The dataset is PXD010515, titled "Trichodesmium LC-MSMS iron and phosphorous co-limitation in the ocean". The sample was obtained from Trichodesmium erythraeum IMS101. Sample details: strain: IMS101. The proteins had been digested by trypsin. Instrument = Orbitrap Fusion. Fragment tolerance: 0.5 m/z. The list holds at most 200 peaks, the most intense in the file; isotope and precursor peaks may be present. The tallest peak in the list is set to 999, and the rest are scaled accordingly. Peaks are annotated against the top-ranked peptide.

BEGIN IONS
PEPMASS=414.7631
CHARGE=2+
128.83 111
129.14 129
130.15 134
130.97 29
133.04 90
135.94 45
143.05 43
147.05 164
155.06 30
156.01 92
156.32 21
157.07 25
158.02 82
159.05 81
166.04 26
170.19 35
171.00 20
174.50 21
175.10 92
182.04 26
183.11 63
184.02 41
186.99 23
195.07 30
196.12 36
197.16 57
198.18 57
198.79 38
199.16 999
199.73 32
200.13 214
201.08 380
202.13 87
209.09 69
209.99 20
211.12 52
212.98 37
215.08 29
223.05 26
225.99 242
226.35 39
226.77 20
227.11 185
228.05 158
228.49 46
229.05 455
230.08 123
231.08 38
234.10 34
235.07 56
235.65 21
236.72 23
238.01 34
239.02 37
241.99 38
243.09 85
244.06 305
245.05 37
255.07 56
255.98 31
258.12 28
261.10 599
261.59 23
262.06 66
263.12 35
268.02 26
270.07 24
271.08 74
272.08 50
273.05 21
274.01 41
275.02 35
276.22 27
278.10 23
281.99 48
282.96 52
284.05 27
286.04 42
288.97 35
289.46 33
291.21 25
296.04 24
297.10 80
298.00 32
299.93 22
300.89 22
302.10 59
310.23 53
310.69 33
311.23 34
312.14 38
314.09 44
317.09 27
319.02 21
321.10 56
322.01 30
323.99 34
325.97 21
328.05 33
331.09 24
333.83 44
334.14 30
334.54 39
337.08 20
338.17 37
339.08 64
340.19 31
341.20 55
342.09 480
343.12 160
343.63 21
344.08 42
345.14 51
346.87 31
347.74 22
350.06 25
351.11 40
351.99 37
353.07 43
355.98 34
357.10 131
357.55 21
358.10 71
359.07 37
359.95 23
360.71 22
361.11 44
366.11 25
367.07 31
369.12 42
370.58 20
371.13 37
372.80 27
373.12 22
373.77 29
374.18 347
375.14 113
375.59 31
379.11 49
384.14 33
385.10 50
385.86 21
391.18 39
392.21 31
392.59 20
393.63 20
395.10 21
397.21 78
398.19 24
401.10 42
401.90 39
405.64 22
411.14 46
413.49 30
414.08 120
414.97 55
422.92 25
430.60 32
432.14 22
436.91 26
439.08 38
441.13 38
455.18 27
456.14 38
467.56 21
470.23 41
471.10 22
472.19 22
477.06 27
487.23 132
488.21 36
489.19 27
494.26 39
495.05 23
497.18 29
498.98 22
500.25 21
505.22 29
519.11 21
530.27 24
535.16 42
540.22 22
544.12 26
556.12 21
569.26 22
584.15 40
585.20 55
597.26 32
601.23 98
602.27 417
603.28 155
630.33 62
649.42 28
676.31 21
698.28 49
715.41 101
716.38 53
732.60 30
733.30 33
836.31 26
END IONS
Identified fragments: 147.05 is y1 | 261.10 is y2 | 374.18 is y3 | 487.23 is y4 | 602.27 is y5 | 715.41 is y6 | 227.11 is b2 | 342.09 is b3 | 129.14 is y1-H2O | 243.09 is y2-H2O | 357.10 is y3-NH3 | 209.09 is b2-H2O | 199.16 is a2 | 244.06 is y4^2+ or y2-NH3 | 375.14 is y3 isotope | 488.21 is y4 isotope | 603.28 is y5 isotope | 716.38 is y6 isotope
Sequences that fit: {"LIDILNK": 0.99}
Modified residues: none; Molecular formula: C38H69N9O11; Monoisotopic mass: 827.5117 Da; Mass error: -0.0 ppm; Intensity explained: 35%; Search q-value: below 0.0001; Protein: Isocitrate dehydrogenase [NADP] (Tery_0071, Q11A94); Location: 175-181; Protein's organism: Trichodesmium erythraeum